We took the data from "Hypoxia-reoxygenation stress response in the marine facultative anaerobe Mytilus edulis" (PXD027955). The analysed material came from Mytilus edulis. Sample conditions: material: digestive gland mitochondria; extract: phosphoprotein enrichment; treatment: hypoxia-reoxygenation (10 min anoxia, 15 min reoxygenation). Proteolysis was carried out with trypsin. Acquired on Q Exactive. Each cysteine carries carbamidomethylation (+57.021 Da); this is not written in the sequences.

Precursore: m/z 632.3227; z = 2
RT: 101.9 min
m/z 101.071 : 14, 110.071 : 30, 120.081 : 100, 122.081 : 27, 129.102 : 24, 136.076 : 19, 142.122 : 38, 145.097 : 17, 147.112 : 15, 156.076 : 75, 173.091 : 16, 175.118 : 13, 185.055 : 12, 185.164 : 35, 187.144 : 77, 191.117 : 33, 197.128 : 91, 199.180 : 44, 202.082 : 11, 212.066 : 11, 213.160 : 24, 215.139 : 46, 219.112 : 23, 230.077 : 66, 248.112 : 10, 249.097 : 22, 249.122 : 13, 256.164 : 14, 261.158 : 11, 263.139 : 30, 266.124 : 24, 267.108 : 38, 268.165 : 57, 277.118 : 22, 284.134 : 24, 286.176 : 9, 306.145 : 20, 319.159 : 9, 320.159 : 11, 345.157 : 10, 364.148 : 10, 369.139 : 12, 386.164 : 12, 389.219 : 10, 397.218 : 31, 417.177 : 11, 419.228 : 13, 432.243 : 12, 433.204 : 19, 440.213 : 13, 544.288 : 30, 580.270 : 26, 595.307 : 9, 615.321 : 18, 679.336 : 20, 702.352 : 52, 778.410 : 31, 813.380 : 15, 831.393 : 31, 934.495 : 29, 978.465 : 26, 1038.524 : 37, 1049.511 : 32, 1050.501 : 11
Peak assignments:
156.076,y1 +H
284.134,y2 +Q
397.218,y3 +L
544.288,y4 +F
615.321,y5 +A
702.352,y6 +S
831.393,y7 +E
978.465,y8 +F
1049.511,y9 +A
215.139,b2 +IT
286.176,b3 +A
266.124,y2-H2O
267.108,y2-NH3
813.380,y7-H2O
197.128,b2-H2O
268.165,b3-H2O
187.144,a2
145.097,int TA-CO
173.091,int TA
191.117,int AF-CO
219.112,int AF
249.122,int FE-CO
261.158,int FL
277.118,int FE
306.145,int SAF
320.159,int TAF
364.148,int FES
389.219,int FLQ
419.228,int SAFL
101.071,imm. Q
110.071,imm. H
120.081,imm. F
Candidates: {"ITAFESAFLQH": "secure, 99%"}
Modifications: none; Elemental formula: C59H86N14O17; Calculated monoisotopic mass: 1262.6295 Da; Mass error: +1.0 ppm; Neutral mass: 1262.631 Da; Residues the ladder does not order: I1-T2